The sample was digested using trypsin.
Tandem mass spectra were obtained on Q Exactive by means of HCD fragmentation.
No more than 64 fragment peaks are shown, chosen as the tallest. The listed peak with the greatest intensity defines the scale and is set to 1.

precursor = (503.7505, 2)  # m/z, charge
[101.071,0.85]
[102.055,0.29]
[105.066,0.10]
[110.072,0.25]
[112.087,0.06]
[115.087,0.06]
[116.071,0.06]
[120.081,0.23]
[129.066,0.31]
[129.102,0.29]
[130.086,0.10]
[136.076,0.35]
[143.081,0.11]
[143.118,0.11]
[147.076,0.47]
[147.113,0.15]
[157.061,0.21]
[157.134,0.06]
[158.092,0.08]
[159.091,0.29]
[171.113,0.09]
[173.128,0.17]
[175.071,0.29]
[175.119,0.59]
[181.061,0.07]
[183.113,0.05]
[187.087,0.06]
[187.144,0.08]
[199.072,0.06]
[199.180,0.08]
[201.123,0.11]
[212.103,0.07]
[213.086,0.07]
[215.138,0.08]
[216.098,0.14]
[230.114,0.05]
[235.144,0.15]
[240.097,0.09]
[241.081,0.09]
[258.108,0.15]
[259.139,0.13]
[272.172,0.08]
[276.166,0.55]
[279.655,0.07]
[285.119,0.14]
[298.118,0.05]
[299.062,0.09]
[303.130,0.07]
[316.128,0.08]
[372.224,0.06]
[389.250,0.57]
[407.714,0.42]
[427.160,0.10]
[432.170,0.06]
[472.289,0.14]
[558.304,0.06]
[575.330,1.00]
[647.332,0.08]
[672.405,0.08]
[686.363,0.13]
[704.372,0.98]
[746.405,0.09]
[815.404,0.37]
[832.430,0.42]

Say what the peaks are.
101.071 is immonium Q, 102.055 is immonium E, 112.087 is immonium R-17, 147.076 is a2, 157.061 is b2-18, 158.092 is y1-17, 159.091 is immonium W, 175.071 is b2, 175.119 is y1, 187.144 is int LT-28, 215.138 is int LT, 216.098 is int SQ, 230.114 is int QE-28, 240.097 is int QE-18, 258.108 is int QE, 259.139 is y2-17, 276.166 is y2, 279.655 is y4-17^2, 285.119 is b3-18, 298.118 is int EW-18, 303.130 is b3, 316.128 is int EW, 372.224 is y3-17, 389.250 is y3, 407.714 is y6-18^2, 432.170 is b4, 558.304 is y4-17, 575.330 is y4, 686.363 is y5-18, 704.372 is y5, 815.404 is y6-17, 832.430 is y6

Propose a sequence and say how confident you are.
SSQEWLTR
Confidence: firm, 99%

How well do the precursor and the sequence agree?
The deviation from the calculated m/z of 503.7513 is -1.5 ppm.

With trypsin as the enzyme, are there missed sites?
None were missed.